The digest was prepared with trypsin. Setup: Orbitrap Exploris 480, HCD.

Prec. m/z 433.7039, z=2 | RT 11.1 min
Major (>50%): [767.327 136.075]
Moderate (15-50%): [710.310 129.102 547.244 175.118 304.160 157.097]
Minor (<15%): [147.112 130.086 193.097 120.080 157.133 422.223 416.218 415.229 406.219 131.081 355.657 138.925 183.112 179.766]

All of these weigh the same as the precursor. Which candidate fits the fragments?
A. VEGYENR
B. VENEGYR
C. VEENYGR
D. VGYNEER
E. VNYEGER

Chosen: D (VGYNEER).

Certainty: 0.98
Fragment ions: 129.10 = a2 | 136.08 = imm(Y) | 157.10 = b2 | 175.12 = y1 | 304.16 = y2 | 355.66 = y5++ | 547.24 = y4 | 710.31 = y5 | 767.33 = y6